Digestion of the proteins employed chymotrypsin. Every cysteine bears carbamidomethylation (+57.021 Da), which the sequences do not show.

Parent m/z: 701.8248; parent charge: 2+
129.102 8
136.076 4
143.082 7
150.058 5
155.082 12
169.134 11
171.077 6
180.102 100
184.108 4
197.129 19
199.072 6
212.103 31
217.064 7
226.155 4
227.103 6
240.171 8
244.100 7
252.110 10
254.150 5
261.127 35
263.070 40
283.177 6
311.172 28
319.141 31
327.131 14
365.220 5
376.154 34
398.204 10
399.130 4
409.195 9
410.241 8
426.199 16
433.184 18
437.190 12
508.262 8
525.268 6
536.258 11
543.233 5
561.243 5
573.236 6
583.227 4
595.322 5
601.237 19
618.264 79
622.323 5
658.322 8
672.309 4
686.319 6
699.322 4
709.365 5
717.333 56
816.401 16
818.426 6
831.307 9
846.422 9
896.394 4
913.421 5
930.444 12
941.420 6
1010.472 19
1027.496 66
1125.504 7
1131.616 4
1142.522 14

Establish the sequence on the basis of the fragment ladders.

With a charge of 2+, the precursor at m/z 701.8248 amounts to 1401.635 Da as a neutral molecule.

From a start of water plus a proton (19.018), the y ions read from the C-terminal end:
y2 319.141: +300.123 = a mass that would fit H + Y, or N + W
y3 433.184: +114.043 = N
y4 561.243: +128.059 = Q
y5 618.264: +57.021 = G
y6 717.333: +99.069 = V
y7 816.401: +99.068 = V
y8 930.444: +114.043 = N
y9 1027.496: +97.052 = P
y10 1142.522: +115.026 = D
The whole peptide (MH+) lies 260.12 above the last y ion, matching a mass that would fit L/I + M(+15.99), or P + Y

b ladder (N-terminus first), start = proton (1.007):
b2 261.127: +260.120 = a mass that would fit L/I + M(+15.99), or P + Y
b3 376.154: +115.027 = D
b? 686.319: +310.165 = unidentified residues

These steps get as far as <260.120>DPNVVGQN<300.123>, leaving the gaps open.

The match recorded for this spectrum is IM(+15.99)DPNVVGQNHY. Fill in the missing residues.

IM(+15.99) accounts for the 260.120 gap (calc. 260.119).
HY accounts for the 300.123 gap (calc. 300.122).
The peptide's calculated mass is 1401.635 Da.

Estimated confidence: near certain, 99%
Ion assignments: 136.076 -> imm. Y; 184.108 -> int PN-CO; 197.129 -> b2-CH4SO; 212.103 -> int PN; 252.110 -> int NH; 261.127 -> b2; 263.070 -> int M(+15.99)D; 311.172 -> int PNV; 319.141 -> y2; 327.131 -> int DPN; 376.154 -> b3; 410.241 -> int PNVV; 426.199 -> int DPNV; 433.184 -> y3; 437.190 -> int GQNH; 543.233 -> y4-H2O; 561.243 -> y4; 595.322 -> int PNVVGQ; 601.237 -> y5-NH3; 618.264 -> y5; 622.323 -> b6-CH4SO; 658.322 -> a6; 686.319 -> b6; 717.333 -> y6; 816.401 -> y7; 913.421 -> y8-NH3; 930.444 -> y8; 1010.472 -> y9-NH3; 1027.496 -> y9; 1125.504 -> y10-NH3; 1142.522 -> y10